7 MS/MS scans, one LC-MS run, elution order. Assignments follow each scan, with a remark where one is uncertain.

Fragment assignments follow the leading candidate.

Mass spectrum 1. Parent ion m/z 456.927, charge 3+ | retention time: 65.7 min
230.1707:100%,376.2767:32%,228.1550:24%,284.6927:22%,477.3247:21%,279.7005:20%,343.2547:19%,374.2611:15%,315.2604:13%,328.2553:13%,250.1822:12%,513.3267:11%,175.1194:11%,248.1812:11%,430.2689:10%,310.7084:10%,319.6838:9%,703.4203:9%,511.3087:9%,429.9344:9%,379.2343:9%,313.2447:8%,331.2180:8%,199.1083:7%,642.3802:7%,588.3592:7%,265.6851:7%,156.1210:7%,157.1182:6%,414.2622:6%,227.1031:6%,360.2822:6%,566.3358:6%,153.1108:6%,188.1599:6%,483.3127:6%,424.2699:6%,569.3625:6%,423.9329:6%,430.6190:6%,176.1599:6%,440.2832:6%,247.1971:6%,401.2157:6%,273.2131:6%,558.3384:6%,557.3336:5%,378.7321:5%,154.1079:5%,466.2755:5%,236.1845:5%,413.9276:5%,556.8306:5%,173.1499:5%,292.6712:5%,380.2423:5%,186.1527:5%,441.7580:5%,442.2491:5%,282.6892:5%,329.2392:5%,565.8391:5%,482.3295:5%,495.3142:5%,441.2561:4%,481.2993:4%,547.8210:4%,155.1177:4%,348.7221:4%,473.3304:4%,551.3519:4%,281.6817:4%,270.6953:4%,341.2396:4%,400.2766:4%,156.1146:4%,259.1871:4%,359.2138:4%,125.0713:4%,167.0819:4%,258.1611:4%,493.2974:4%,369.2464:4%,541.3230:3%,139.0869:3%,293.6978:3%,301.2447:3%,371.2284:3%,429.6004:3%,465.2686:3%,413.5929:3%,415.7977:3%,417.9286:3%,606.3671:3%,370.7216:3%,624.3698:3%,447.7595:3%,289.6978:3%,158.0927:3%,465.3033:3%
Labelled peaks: 376.2767 = y1 +K[+229.1629], 477.3247 = y2 +T, 606.3671 = y3 +E, 703.4203 = y4 +P, 343.2547 = b1 +[+229.1629]-I, 250.1822 = b2++ +R, 588.3592 = y3-H2O, 482.3295 = b2-NH3, 284.6927 = b3-H3PO4++, 315.2604 = a1, 424.2699 = prec-H3PO4+++, 230.1707 = intact tag
Leading candidate: [+229.1629]-IRS[+79.9663]PETK[+229.1629]
Match probability: 50%
Runners-up: [+229.1629]-LRS[+79.9663]PETK[+229.1629] (50%)
The sequence fits with Ile and with Leu.
Precursor neutral mass: 1367.759 Da

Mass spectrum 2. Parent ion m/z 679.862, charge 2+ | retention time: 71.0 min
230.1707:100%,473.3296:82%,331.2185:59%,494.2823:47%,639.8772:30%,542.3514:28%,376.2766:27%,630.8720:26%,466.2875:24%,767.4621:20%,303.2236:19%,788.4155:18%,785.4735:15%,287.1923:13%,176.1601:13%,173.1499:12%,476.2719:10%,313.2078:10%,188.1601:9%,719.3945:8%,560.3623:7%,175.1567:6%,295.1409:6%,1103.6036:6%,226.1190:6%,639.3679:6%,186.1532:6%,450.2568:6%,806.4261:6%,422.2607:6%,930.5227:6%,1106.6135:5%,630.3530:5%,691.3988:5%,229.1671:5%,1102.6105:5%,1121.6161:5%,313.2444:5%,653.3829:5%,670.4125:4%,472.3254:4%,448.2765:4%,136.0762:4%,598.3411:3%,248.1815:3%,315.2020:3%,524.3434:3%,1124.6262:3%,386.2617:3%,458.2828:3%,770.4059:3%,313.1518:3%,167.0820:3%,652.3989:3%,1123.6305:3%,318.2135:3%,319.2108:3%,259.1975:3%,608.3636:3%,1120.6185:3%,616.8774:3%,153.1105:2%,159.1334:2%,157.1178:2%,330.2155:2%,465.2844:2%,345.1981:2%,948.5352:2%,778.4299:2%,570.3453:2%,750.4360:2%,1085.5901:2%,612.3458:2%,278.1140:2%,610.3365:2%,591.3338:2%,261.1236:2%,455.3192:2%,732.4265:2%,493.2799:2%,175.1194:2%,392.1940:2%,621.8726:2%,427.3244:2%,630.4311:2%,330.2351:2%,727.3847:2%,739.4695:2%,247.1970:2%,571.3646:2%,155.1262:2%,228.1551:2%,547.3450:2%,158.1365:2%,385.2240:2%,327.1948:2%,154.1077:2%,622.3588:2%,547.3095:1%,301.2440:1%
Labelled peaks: 376.2766 = y1 +K[+229.1629], 473.3296 = y2 +P, 331.2185 = b1 +[+229.1629]-T, 494.2823 = b2 +Y, 591.3338 = b3 +P, 719.3945 = b4 +Q, 455.3192 = y2-H2O, 542.3514 = y3-H3PO4, 670.4125 = y4-H3PO4, 767.4621 = y5-H3PO4, 930.5227 = y6-H3PO4, 476.2719 = b2-H2O, 788.4155 = b5-H3PO4, 303.2236 = a1, 466.2875 = a2, 691.3988 = a4, 630.8720 = prec-H3PO4++, 226.1190 = internal PQ, 261.1236 = internal YP, 136.0762 = imm. Y, 230.1707 = intact tag
Leading candidate: [+229.1629]-TYPQS[+79.9663]PK[+229.1629]
Match probability: 99%
Backbone bonds with an ion: 6 of 6 | Source protein: MAP7 domain-containing protein 2 (Map7d2, A2AG50) | Precursor neutral mass: 1357.709 Da | Residues the ladder does not order: none

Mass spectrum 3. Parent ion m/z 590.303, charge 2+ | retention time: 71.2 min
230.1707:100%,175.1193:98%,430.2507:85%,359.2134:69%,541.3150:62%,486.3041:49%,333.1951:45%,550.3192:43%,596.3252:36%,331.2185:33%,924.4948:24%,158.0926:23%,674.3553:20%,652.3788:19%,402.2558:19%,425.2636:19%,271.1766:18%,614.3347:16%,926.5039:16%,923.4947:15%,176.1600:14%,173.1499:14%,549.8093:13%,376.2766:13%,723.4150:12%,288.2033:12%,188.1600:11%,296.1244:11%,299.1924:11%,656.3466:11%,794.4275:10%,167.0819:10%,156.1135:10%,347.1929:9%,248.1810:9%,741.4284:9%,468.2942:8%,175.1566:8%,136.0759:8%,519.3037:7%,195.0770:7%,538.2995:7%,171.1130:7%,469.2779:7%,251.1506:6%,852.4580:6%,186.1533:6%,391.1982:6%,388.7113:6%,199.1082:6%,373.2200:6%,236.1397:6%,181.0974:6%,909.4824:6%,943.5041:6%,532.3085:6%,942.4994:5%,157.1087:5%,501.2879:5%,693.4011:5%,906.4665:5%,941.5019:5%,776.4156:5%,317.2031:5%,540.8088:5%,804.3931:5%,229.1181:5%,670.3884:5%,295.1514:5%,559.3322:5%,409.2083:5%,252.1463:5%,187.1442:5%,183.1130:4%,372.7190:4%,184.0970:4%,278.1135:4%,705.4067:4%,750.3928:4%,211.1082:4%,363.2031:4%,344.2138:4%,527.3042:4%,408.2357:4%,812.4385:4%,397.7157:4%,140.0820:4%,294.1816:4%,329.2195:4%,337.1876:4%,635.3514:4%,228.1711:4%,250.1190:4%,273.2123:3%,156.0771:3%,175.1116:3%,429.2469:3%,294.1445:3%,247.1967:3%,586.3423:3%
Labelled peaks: 175.1193 = y1 +R, 288.2033 = y2 +L, 486.3041 = y4 +PT, 359.2134 = b1 +[+229.1629]-E, 430.2507 = b2 +A, 527.3042 = b3 +P, 157.1087 = y1-H2O, 158.0926 = y1-NH3, 271.1766 = y2-NH3, 468.2942 = y4-H2O, 469.2779 = y4-NH3, 652.3788 = y6-H3PO4, 723.4150 = y7-H3PO4, 596.3252 = b4-H3PO4, 794.4275 = b6-H3PO4, 331.2185 = a1, 402.2558 = a2, 541.3150 = prec-H3PO4++, 171.1130 = internal PT-CO, 181.0974 = internal PT-H2O, 199.1082 = internal PT, 230.1707 = intact tag
Leading candidate: [+229.1629]-EAPS[+79.9663]PTLR
Match probability: 99%
Backbone bonds with an ion: 6 of 7 | Source protein: Adenomatous polyposis coli protein (Apc, Q61315) | Precursor neutral mass: 1178.591 Da | Residues the ladder does not order: P5-T6

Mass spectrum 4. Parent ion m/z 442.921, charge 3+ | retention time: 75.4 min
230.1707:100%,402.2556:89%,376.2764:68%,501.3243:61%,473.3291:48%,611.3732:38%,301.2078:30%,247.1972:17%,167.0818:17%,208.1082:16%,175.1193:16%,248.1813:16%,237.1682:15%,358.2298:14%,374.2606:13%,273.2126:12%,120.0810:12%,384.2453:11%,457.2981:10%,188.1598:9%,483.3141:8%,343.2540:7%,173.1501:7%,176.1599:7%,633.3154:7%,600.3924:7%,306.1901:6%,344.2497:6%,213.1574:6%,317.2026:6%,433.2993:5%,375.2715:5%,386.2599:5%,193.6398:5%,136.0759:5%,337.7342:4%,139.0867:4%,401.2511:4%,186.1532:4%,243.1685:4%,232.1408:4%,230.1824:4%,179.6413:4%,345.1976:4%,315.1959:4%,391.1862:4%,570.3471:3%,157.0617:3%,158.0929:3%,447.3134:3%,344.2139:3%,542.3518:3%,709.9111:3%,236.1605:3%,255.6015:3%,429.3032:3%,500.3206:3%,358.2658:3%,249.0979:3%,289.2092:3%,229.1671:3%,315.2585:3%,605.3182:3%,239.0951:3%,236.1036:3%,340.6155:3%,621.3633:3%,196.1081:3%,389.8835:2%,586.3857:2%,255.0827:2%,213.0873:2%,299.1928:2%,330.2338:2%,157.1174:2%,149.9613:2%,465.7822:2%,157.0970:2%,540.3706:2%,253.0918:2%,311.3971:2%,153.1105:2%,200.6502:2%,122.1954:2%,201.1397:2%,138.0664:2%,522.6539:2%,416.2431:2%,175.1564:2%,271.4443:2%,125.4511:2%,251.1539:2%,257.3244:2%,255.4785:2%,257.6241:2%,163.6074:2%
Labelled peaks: 376.2764 = y1 +K[+229.1629], 473.3291 = y2 +P, 237.1682 = y2++, 301.2078 = b1 +[+229.1629]-A, 402.2556 = b2 +T, 501.3243 = b3 +V, 600.3924 = b4 +V, 358.2658 = y1-H2O, 542.3518 = y3-H3PO4, 315.1959 = y4-H3PO4++, 384.2453 = b2-H2O, 483.3141 = b3-H2O, 273.2126 = a1, 374.2606 = a2, 230.1707 = intact tag
Leading candidate: [+229.1629]-ATVVSS[+79.9663]PK[+229.1629]
Match probability: 90%
Runners-up: [+229.1629]-ATVVS[+79.9663]SPK[+229.1629] (10%)
Localization is not certain.
Backbone bonds with an ion: 6 of 7 | Precursor neutral mass: 1325.741 Da | Residues the ladder does not order: S5-S6

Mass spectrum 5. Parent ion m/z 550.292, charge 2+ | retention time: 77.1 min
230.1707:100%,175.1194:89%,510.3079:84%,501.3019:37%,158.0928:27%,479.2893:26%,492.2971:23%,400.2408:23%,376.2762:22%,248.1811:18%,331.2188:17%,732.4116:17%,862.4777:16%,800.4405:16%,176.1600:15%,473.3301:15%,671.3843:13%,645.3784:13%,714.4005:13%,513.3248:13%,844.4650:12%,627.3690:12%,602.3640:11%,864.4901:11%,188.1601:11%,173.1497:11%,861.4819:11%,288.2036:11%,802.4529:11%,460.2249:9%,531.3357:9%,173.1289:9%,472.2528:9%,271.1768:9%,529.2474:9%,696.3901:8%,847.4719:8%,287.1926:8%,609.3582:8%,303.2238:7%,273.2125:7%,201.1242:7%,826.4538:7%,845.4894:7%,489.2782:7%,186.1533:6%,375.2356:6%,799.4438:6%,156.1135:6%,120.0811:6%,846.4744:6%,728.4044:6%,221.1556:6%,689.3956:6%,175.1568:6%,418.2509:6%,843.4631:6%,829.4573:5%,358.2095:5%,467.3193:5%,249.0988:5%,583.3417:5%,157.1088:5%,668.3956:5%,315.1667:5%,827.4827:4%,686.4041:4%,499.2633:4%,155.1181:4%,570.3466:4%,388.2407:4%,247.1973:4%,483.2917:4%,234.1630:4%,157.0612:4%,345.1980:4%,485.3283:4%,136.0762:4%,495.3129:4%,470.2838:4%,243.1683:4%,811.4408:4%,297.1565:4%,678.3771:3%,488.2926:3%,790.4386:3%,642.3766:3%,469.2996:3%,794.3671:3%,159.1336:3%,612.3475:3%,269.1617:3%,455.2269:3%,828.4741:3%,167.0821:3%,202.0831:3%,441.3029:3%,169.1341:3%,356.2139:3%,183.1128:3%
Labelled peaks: 175.1194 = y1 +R, 288.2036 = y2 +L, 375.2356 = y3 +S, 489.2782 = y4 +N, 602.3640 = y5 +I, 331.2188 = b1 +[+229.1629]-T, 157.1088 = y1-H2O, 158.0928 = y1-NH3, 271.1768 = y2-NH3, 358.2095 = y3-NH3, 472.2528 = y4-NH3, 671.3843 = y6-H3PO4, 400.2408 = b2-H3PO4, 513.3248 = b3-H3PO4, 627.3690 = b4-H3PO4, 714.4005 = b5-H3PO4, 794.3671 = b5-H2O, 827.4827 = b6-H3PO4, 303.2238 = a1, 501.3019 = prec-H3PO4++, 297.1565 = internal INS-H2O, 315.1667 = internal INS, 230.1707 = intact tag
Leading candidate: [+229.1629]-TS[+79.9663]INSLR
Match probability: 98%
Backbone bonds with an ion: 6 of 6 | Source protein: Junctophilin-3 (Jph3, Q9ET77) | Precursor neutral mass: 1098.569 Da | Residues the ladder does not order: none

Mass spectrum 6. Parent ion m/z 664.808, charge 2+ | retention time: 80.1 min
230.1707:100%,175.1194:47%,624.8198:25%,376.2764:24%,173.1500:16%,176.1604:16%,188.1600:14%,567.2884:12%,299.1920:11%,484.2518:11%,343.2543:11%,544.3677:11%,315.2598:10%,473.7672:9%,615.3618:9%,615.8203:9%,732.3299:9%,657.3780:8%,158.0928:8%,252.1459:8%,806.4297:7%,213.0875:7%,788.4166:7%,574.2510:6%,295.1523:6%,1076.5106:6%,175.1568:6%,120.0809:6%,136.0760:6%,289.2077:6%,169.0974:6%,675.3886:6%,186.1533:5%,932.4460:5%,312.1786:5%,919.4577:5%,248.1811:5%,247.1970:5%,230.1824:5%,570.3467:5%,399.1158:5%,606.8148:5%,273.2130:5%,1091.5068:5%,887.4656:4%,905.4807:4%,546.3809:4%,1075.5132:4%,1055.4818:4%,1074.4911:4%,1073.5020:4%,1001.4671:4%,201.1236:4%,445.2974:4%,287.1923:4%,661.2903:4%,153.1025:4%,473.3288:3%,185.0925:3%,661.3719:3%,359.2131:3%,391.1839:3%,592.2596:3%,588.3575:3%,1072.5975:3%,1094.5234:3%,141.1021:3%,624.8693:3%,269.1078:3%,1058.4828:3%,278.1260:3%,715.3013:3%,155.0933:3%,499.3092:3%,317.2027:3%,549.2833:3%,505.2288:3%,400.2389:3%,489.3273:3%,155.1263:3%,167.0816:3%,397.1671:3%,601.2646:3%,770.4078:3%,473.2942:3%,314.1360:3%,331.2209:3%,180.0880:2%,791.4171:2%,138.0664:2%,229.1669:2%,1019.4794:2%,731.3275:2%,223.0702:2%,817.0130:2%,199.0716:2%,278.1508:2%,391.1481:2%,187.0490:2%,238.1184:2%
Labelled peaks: 175.1194 = y1 +R, 312.1786 = y2 +H, 661.2903 = y5 +SMM, 732.3299 = y6 +A, 932.4460 = y8 +TV, 397.1671 = b1 +[+229.1629]-S[+79.9663], 158.0928 = y1-NH3, 295.1523 = y2-NH3, 715.3013 = y6-NH3, 400.2389 = b2-H3PO4, 499.3092 = b3-H3PO4, 570.3467 = b4-H3PO4, 657.3780 = b5-H3PO4, 788.4166 = b6-H3PO4, 919.4577 = b7-H3PO4, 615.8203 = prec-H3PO4++, 230.1707 = intact tag
Leading candidate: [+229.1629]-S[+79.9663]TVASMMHR
Match probability: 98%
Backbone bonds with an ion: 5 of 8 | Precursor neutral mass: 1327.601 Da | Residues the ladder does not order: T2-V3, S5-M7

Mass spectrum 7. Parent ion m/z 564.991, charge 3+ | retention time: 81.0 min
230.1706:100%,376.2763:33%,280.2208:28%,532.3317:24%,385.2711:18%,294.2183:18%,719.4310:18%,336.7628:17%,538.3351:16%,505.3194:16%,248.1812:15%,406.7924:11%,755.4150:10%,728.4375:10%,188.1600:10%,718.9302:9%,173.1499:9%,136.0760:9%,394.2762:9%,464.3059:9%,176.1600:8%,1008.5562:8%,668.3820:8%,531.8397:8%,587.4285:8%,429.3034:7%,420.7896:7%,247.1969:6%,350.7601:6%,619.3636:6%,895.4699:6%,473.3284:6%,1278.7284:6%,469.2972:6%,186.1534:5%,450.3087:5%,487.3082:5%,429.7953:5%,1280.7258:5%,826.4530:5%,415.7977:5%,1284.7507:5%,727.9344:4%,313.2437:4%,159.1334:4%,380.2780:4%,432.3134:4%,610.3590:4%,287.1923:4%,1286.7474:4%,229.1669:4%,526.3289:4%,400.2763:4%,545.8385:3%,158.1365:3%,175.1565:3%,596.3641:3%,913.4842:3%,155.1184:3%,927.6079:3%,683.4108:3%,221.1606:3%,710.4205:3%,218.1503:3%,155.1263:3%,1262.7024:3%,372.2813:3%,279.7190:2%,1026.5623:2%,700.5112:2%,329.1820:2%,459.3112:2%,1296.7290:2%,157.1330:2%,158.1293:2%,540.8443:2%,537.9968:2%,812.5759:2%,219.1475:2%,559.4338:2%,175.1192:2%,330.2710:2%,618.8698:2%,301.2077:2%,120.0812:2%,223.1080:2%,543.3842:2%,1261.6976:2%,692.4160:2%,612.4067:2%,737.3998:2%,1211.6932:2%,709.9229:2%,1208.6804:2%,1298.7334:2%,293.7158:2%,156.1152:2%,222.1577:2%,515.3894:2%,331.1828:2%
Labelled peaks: 376.2763 = y1 +K[+229.1629], 505.3194 = y2 +E, 668.3820 = y3 +Y, 755.4150 = y4 +S, 826.4530 = y5 +A, 587.4285 = b1 +[+229.1629]-K[+229.1629], 294.2183 = b1++, 700.5112 = b2 +L, 350.7601 = b2++, 487.3082 = y2-H2O, 737.3998 = y4-H2O, 895.4699 = y6-H3PO4, 385.2711 = b3-H3PO4++, 420.7896 = b4-H3PO4++, 927.6079 = b5-H3PO4, 1008.5562 = b5-NH3, 464.3059 = b5-H3PO4++, 545.8385 = b6-H3PO4++, 610.3590 = b7-H3PO4++, 559.4338 = a1, 532.3317 = prec-H3PO4+++, 136.0760 = imm. Y, 230.1706 = intact tag
Leading candidate: [+229.1629]-K[+229.1629]LS[+79.9663]ASYEK[+229.1629]
Match probability: 99%
Backbone bonds with an ion: 7 of 7 | Source protein: F-box/WD repeat-containing protein 1A (Btrc, Q3ULA2) | Precursor neutral mass: 1691.951 Da | Residues the ladder does not order: none

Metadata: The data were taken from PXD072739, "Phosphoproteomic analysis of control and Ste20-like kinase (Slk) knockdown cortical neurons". The biological source of the sample is Mus musculus. The study asks which phosphorylation sites in mouse cortical neurons depend on the kinase SLK. Cultured neurons were transduced with control or shRNA against Slk lentivirus (5 replicates each), TMT10plex-labelled, combined, phospho-enriched and fractionated, so each run holds all conditions mixed. Neurons lysed in SDS buffer with phosphatase inhibitors, lyophilized, trypsin digested, TMT10plex labelled, pooled, phosphopeptide enriched, fractionated by hydrophilic ion chromatography, analysed by nano LC-MS/MS on a Q Exactive. Recorded for this sample: material: cultured cortical neurons; time: 14-15 days in vitro; medium: Basal Medium Eagle with B-27, FBS, glucose, L-glutamine; extract: phosphopeptide enrichment; mixed conditions: control vector (channels 126-128C) and Slk knockdown shRNA (channels 129N-131). For digestion, trypsin was used. Instrument and fragmentation method: Q Exactive, HCD.